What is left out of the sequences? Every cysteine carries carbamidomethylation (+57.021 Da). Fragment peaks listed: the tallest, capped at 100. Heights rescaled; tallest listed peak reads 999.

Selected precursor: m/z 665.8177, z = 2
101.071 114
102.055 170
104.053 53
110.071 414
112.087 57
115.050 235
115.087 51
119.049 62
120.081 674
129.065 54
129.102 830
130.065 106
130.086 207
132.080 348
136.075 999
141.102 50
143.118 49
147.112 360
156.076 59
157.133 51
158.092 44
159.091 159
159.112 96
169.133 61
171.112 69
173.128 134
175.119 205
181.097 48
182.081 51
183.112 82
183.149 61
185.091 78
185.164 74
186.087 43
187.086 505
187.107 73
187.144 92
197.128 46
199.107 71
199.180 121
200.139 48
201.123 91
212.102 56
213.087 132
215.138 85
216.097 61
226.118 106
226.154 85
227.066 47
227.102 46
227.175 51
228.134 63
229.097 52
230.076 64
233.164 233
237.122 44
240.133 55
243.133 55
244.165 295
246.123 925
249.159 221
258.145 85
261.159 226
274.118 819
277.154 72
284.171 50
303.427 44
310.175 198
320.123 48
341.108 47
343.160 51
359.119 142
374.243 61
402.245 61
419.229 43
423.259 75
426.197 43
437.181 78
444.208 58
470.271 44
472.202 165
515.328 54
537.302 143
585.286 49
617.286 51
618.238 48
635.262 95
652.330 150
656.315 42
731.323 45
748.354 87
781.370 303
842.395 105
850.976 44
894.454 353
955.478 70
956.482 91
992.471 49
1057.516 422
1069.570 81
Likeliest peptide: SWYIEDNIYK
Match probability: 0.99
Mods: none | Precursor mass error: -2.5 ppm | Intensity explained: 45% | Cleavages seen: 8 of 9
Peaks accounted for:
m/z 136.075: imm Y
m/z 246.123: a2
m/z 129.102: y1-H2O
m/z 274.118: b2
m/z 1057.516: y8
m/z 147.112: y1
m/z 894.454: y7
m/z 781.370: y6
m/z 130.086: y1-NH3
m/z 310.175: y2
m/z 102.055: imm E
m/z 472.202: internal-IEDN
m/z 159.091: imm W
m/z 652.330: y5
m/z 537.302: y4
m/z 359.119: internal-EDN
m/z 437.181: b3
m/z 423.259: y3
m/z 343.160: internal-DNI
m/z 341.108: internal-EDN-H2O

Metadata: Enzymatic digestion was performed using trypsin. Instrument used: Q Exactive HF-X.